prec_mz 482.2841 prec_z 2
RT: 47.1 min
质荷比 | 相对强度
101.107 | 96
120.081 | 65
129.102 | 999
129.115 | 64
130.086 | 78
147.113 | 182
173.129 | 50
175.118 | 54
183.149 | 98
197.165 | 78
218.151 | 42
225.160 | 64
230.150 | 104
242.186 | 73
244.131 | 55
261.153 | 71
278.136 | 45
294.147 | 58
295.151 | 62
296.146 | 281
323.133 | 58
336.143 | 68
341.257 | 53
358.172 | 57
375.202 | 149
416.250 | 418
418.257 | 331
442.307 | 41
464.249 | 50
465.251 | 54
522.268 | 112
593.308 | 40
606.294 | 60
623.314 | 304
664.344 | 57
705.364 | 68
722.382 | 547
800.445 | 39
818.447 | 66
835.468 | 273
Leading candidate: KLVTFNNK (confidence 0.99)
Chemical formula: C44H74N12O12
Precursor mass error: -1.3 ppm
Intensity explained: 62%
Bond coverage: 7 of 7
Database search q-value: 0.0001
Protein: Mitochondrial carnitine carrier (CRC1, Q12289)
Protein's organism: Saccharomyces cerevisiae
Precursor neutral mass: 962.554 Da
Order not shown by the fragments: none
Peak identities: 101.107 (a1), 120.081 (Imm-F), 129.102 (y1-H2O), 130.086 (y1-NH3), 147.113 (y1), 225.160 (b2-NH3), 242.186 (b2), 244.131 (y2-NH3), 261.153 (y2), 341.257 (b3), 358.172 (y3-NH3), 375.202 (y3), 442.307 (b4), 522.268 (y4), 606.294 (y5-NH3), 623.314 (y5), 705.364 (y6-NH3), 722.382 (y6), 818.447 (y7-NH3), 835.468 (y7)

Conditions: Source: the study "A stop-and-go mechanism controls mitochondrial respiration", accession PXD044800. The material is from Saccharomyces cerevisiae. The sample: material: mitochondria. The proteins were cleaved with trypsin. Instrument used: Orbitrap Exploris 480.